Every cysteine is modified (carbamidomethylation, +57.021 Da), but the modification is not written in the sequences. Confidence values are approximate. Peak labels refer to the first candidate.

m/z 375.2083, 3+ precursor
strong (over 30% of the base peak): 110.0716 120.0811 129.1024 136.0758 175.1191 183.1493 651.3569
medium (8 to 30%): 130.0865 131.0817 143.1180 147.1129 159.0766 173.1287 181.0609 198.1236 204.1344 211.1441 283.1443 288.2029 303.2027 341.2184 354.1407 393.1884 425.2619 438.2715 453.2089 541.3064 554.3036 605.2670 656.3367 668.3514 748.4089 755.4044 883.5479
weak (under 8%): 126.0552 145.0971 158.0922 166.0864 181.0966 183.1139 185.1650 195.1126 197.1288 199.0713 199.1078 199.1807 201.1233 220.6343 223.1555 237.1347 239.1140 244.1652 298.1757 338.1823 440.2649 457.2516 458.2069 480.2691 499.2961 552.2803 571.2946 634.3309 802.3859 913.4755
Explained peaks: 147.11: y1+ | 204.13: y2+ | 303.20: y3+ | 440.26: y4+ | 220.63: y4++ | 541.31: y5+ | 656.34: y6+ | 755.40: y7+ | 913.48: y9+ | 211.14: b2+ | 298.18: b3+ | 129.10: y1-H2O+ | 130.09: y1-NH3+ | 183.15: a2+ | 338.18: int THV | 354.14: int DTH | 453.21: int VDTH | 110.07: Imm-H
Best hit: PLSAVDTHVGK
Est. probability: 0.99
Other possibilities: none in contention
Mods: none | Elemental formula: C49H82N14O16 | Bond coverage: 9 of 10 | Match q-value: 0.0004 | Specificity: one end was not made by the enzyme

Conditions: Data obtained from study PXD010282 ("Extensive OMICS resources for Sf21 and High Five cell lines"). Species in the dataset: Spodoptera frugiperda and Trichoplusia ni. Sample details: strain: Sf21; material: cells; extract: tryptic peptides, high pH reversed-phase prefractionated; method: MaxQuant Andromeda peak list, HCD FTMS. The proteins had been digested by trypsin. Processing: isotope clusters collapsed and converted to charge 1; other peaks left as measured.